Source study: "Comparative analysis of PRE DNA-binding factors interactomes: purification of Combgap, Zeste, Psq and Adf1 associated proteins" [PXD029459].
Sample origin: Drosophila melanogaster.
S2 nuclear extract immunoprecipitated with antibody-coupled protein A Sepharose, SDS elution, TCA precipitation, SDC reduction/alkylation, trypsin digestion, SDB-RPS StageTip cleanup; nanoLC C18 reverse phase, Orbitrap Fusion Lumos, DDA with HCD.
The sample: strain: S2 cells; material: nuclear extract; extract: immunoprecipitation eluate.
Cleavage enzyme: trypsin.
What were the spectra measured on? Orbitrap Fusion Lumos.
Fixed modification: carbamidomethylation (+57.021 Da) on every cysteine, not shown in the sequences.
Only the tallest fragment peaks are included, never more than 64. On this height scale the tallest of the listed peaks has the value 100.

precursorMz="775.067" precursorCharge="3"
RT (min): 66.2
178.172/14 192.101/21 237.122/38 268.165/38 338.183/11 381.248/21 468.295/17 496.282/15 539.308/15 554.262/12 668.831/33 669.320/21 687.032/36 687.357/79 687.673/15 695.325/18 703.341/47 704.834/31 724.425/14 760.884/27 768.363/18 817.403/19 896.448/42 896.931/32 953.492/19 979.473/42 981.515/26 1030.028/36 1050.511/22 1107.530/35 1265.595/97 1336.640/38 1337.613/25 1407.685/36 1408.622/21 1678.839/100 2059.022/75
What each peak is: {"y2": 338.183, "y7": 979.473, "y8": 1050.511, "y9": 1107.530, "y9^2": 554.262, "y11": 1265.595, "y12": 1336.640, "y12^2": 668.831, "y13": 1407.685, "y14^2": 760.884, "y16": 1678.839, "y17^2": 896.448, "y19^2": 981.515, "y20^2": 1030.028, "y20^3": 687.032, "y13-18^2": 695.325, "a2": 237.122, "internal PGI": 268.165, "internal PGIL": 381.248}
Interpretation: YTPGILSALAAGTGAYINNHYR
Confidence: 99%
Modified residues: none
Molecular formula: C105H159N29O31
Matched intensity: 59%
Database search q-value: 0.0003
Organism: Drosophila melanogaster